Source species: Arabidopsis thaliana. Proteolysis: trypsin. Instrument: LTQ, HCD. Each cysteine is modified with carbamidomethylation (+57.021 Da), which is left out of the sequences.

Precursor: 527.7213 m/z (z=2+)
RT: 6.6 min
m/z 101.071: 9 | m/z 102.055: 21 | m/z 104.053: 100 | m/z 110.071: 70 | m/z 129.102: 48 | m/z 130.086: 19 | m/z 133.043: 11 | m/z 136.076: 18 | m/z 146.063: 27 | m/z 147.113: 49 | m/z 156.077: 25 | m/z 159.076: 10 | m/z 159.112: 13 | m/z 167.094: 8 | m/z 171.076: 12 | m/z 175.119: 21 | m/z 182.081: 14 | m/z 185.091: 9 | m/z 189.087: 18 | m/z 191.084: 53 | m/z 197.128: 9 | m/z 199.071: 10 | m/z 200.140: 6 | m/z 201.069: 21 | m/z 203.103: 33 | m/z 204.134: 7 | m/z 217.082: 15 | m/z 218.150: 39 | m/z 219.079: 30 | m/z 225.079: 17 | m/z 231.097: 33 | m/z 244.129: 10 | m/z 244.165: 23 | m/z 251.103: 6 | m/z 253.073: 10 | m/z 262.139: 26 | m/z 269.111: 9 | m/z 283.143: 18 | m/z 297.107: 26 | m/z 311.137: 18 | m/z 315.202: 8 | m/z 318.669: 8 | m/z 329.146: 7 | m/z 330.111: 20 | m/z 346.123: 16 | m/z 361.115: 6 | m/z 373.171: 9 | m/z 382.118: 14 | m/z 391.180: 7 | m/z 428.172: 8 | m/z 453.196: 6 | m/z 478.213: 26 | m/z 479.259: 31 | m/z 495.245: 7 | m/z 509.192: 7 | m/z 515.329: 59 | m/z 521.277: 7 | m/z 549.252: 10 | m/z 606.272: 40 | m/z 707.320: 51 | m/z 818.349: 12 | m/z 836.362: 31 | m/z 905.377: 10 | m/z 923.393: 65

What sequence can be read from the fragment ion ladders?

The precursor, m/z 527.7213 with charge state 2+, has neutral mass 1053.428 Da.

y series, C-terminal end first, starting from the mass of water plus a proton (19.018):
y1 147.113: +128.095 = K
y2 262.139: +115.026 = D
y3 391.180: +129.041 = E
y4 478.213: +87.033 = S
y5 549.252: +71.039 = A
y6 606.272: +57.020 = G
y7 707.320: +101.048 = T
y8 836.362: +129.042 = E
y9 923.393: +87.031 = S
Whole peptide (MH+) minus the last y ion: 131.04 = M

The matched peptide is MSETGASEDK, calculated mass 1053.428 Da.

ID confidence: firm, 99%
Peaks accounted for: imm E at 102.055, imm M at 104.053, y1-H2O at 129.102, y1-NH3 at 130.086, y1 at 147.113, int TG at 159.076, int SE-CO at 189.087, a2 at 191.084, int SE-H2O at 199.071, b2-H2O at 201.069, int ET-CO at 203.103, int SE at 217.082, b2 at 219.079, int ET at 231.097, y2-H2O at 244.129, y2 at 262.139, b3-H2O at 330.111, y3-H2O at 373.171, y3 at 391.180, y9-H2O^2 at 453.196, y4 at 478.213, y5 at 549.252, y6 at 606.272, y7 at 707.320, y8-H2O at 818.349, y8 at 836.362, y9-H2O at 905.377, y9 at 923.393